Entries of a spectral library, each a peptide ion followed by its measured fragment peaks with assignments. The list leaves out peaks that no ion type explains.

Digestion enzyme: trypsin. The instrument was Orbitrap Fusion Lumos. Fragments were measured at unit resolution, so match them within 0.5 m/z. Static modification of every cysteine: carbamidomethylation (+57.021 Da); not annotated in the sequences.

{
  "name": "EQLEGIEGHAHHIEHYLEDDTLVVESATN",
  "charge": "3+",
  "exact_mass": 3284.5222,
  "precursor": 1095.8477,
  "data": [[234.12,16.4,"y(2)"],[353.13,7.4,"b(3)-H2O"],[371.20,8.1,"b(3)"],[859.69,9.7,"b(15)²⁺"],[940.80,7.3,"b(16)²⁺"],[988.64,11.6,"b(17)-H2O²⁺ or b(26)-H2O³⁺"],[997.80,14.9,"b(17)²⁺"],[1046.66,7.9,"b(10)-H2O"],[1053.18,10.3,"b(18)-H2O²⁺ or y(28)³⁺"],[1062.15,19.4,"b(18)²⁺"],[1064.49,9.5,"b(10)"],[1090.01,16.0,"parent-H2O³⁺"],[1110.74,13.8,"b(19)-H2O²⁺"],[1119.76,29.2,"b(19)²⁺"],[1177.32,41.2,"b(20)²⁺"],[1218.82,100.0,"b(21)-H2O²⁺"],[1227.85,65.3,"b(21)²⁺"],[1275.37,86.9,"b(22)-H2O²⁺"],[1284.42,99.4,"b(22)²⁺"],[1324.87,42.1,"b(23)-H2O²⁺"],[1333.90,87.6,"b(23)²⁺"],[1338.68,9.2,"b(12)"],[1438.65,8.0,"b(25)-H2O²⁺"],[1451.84,10.6,"b(13)"],[1580.79,13.2,"b(14)"]]
}
Match confidence: 99%

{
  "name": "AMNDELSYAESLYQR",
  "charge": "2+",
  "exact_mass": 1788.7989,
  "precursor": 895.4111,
  "data": [[175.18,8.6,"y(1) or a(2)"],[203.15,3.3,"b(2)"],[303.27,3.8,"y(2)"],[432.27,5.4,"b(4)"],[466.28,8.6,"y(3)"],[543.28,5.9,"b(5)-H2O"],[561.25,5.0,"b(5)"],[579.35,5.4,"y(4)"],[656.35,3.6,"b(6)-H2O"],[666.41,18.6,"y(5)"],[795.45,21.9,"y(6)"],[848.50,4.3,"y(7)-H2O"],[866.51,41.7,"y(7)"],[1029.55,47.9,"y(8)"],[1098.59,7.6,"y(9)-H2O"],[1116.56,100.0,"y(9)"],[1229.67,52.4,"y(10)"],[1340.71,6.1,"y(11)-H2O"],[1358.70,20.4,"y(11)"],[1473.72,17.8,"y(12)"],[1570.77,4.0,"y(13)-NH3"],[1587.77,14.1,"y(13)"]]
}
Match confidence: 99%

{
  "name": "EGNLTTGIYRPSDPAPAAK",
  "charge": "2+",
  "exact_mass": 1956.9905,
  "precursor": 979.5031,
  "data": [[218.20,3.9,"y(2)"],[283.14,2.9,"b(3)-H2O"],[301.17,5.4,"b(3)"],[368.31,2.4,"y(4)-H2O"],[386.30,28.3,"y(4)"],[457.44,2.1,"y(5)"],[497.35,2.3,"b(5)-H2O"],[554.39,34.8,"y(6)"],[768.47,3.6,"b(8)-H2O"],[829.66,3.3,"y(16)²⁺"],[853.49,5.7,"y(9)"],[970.49,15.7,"parent-H2O²⁺"],[991.54,6.3,"y(10)-H2O"],[1009.67,3.1,"y(10)"],[1087.66,2.1,"b(10)-H2O"],[1105.64,7.9,"b(10)"],[1172.63,8.9,"y(11)"],[1261.75,2.1,"a(12)"],[1285.79,3.5,"y(12)"],[1289.75,2.7,"b(12)"],[1342.81,14.2,"y(13)"],[1386.72,10.3,"b(13)-H2O"],[1404.73,100.0,"b(13)"],[1425.76,2.5,"y(14)-H2O"],[1443.84,16.2,"y(14)"],[1526.85,4.5,"y(15)-H2O"],[1544.83,34.8,"y(15)"],[1554.81,5.2,"b(15)-H2O"],[1572.83,34.1,"b(15)"],[1712.96,3.0,"a(17)"],[1740.93,5.8,"b(17)"]]
}
Match confidence: 99%